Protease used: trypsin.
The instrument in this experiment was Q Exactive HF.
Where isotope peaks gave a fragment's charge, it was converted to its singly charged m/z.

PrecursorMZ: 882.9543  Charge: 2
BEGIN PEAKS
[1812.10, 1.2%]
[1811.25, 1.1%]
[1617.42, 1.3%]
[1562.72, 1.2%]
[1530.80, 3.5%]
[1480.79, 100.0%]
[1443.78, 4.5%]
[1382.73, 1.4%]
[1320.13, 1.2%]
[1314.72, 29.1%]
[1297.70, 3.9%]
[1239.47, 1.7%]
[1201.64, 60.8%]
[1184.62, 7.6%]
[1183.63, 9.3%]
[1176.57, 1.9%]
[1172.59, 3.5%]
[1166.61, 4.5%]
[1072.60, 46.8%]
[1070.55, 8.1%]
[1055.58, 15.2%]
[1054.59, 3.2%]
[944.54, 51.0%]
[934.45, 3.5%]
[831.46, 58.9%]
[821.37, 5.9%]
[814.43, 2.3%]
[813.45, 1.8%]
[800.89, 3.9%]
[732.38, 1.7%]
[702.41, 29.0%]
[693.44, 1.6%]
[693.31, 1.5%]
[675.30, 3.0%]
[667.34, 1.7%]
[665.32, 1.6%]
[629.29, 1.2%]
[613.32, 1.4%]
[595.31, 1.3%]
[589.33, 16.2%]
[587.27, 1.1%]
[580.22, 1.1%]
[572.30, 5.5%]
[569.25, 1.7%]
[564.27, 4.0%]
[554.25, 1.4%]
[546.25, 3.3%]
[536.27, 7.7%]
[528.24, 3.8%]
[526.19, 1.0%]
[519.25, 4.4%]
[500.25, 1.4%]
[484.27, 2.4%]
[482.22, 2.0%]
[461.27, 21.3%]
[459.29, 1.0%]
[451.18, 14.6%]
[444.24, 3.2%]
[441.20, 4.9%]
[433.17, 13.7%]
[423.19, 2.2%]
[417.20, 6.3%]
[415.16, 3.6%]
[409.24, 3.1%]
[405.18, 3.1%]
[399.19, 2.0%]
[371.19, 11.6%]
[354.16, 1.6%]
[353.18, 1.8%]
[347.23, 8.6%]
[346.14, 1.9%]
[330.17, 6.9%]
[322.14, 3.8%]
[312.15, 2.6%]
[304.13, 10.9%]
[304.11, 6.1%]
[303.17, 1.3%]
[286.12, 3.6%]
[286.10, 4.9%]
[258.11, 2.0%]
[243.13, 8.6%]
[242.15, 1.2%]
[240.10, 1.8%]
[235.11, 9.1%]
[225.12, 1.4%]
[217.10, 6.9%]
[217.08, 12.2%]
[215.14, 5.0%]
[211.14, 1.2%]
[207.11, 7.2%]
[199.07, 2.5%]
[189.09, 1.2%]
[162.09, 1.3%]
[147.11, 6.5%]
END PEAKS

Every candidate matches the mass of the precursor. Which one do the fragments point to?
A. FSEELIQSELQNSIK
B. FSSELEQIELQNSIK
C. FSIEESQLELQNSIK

Answer: B
Looking at matched b and y ions, we get 10 for A, 20 for B and 14 for C.

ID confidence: 99%
Fragment assignments:
mz,ion
147.11,y1
189.09,internal SE-CO
199.07,internal SE-H2O
207.11,a2
215.14,internal EL-CO
217.08,internal SE
217.10,b2-H2O
225.12,internal EL-H2O
235.11,b2
240.10,internal EQ-H2O
242.15,internal QI
243.13,internal EL
258.11,internal EQ
286.10,internal SSE-H2O
304.11,internal SSE
304.13,b3-H2O
312.15,internal SEL-H2O
322.14,b3
330.17,internal SEL
347.23,y3
353.18,internal LEQ-H2O
371.19,internal LEQ
417.20,internal SSEL
423.19,a4
433.17,b4-H2O
444.24,y4-NH3
451.18,b4
461.27,y4
484.27,internal LEQI
536.27,a5
564.27,b5
572.30,y5-NH3
589.33,y5
665.32,a6
675.30,b6-H2O
693.31,b6
702.41,y6
813.45,y7-H2O
814.43,y7-NH3
821.37,b7
831.46,y7
934.45,b8
944.54,y8
1054.59,y9-H2O
1055.58,y9-NH3
1072.60,y9
1176.57,b10
1183.63,y10-H2O
1184.62,y10-NH3
1201.64,y10
1297.70,y11-NH3
1314.72,y11
1443.78,y12
1530.80,y13